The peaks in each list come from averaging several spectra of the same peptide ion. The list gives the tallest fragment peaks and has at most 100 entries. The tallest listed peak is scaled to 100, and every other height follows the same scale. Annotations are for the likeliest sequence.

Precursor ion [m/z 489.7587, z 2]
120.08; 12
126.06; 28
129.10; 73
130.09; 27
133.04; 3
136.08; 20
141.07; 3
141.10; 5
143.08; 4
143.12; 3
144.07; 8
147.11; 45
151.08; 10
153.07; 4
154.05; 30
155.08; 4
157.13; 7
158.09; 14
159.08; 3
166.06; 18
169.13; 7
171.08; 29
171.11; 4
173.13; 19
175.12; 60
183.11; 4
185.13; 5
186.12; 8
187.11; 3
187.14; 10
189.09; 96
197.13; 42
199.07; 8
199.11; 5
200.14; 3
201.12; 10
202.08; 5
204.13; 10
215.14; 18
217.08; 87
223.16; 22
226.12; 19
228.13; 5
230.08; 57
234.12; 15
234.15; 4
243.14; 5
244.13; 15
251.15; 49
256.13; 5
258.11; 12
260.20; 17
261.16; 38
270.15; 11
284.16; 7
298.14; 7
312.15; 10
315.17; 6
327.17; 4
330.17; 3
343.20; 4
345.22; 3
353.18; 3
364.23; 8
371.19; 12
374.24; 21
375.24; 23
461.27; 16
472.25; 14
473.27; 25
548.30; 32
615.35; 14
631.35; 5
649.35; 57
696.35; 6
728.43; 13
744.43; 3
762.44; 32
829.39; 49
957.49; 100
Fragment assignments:
- 147.11: y1
- 261.16: y2
- 374.24: y3
- 461.27: y4
- 548.30: y5
- 649.35: y6
- 762.44: y7
- 217.08: b2
- 330.17: b3
- 129.10: y1-H2O
- 130.09: y1-NH3
- 243.14: y2-H2O
- 244.13: y2-NH3
- 631.35: y6-H2O
- 744.43: y7-H2O
- 199.07: b2-H2O
- 312.15: b3-H2O
- 189.09: a2
- 315.17: int. SLN
Proposed sequence: SEITSSLNK, probability 99%
Molecular formula: C40H71N11O17
Theoretical neutral mass: 977.5029 Da
Backbone bonds with an ion: 7 of 8
From protein: Pyrroline-5-carboxylate reductase (proC, P0A9L8)
Protein positions: 81-89

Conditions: The sample analysed here came from Escherichia coli. Fragmentation technique: HCD.